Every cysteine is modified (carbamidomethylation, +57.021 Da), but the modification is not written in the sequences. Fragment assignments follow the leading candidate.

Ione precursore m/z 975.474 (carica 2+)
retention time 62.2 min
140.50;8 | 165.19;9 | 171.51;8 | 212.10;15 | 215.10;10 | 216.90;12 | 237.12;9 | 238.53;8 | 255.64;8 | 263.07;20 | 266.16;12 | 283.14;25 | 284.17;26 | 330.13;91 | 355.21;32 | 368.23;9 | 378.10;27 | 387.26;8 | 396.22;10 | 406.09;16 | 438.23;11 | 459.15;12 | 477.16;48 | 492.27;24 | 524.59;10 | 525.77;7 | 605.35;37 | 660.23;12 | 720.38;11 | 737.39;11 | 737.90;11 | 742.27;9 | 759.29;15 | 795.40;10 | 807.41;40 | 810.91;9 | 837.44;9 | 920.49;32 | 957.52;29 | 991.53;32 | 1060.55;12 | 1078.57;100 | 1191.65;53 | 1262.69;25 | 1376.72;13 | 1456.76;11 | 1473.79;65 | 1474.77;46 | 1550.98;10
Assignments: {"y2": 284.17, "y3": 355.21, "y4": 492.27, "y5": 605.35, "y6": 720.38, "y7": 807.41, "y8": 920.49, "y9": 991.53, "y10": 1078.57, "y11": 1191.65, "y12": 1262.69, "y13": 1376.72, "y14": 1473.79, "y14++": 737.39, "y15++": 810.91, "b2": 215.10, "b3": 330.13, "b4": 477.16, "b7": 759.29, "y2-H2O": 266.16, "y10-H2O": 1060.55, "y14-NH3": 1456.76, "b4-H2O": 459.15, "b7-NH3": 742.27, "internal PN": 212.10, "internal DM[+15.9949]": 263.07, "internal PNA": 283.14, "internal DDM[+15.9949]": 378.10, "internal PNAL": 396.22}
Possible peptides:
1. VDDM[+15.9949]PNALSALSDLHAHK (near certain, 99%)
Modified residues: oxidation on M4
Share of listed intensity explained: 77%
Bond coverage: 15 of 17
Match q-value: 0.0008
Protein's organism: Homo sapiens
Observed mass: 1948.933 Da

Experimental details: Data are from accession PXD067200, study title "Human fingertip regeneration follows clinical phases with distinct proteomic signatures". The sample was obtained from Homo sapiens. Recorded for this sample: material: wound fluid; clinical group: fingertip amputation wound; treatment: silicone finger cap. Peptides were produced with trypsin as the protease. These spectra were measured on Q Exactive HF.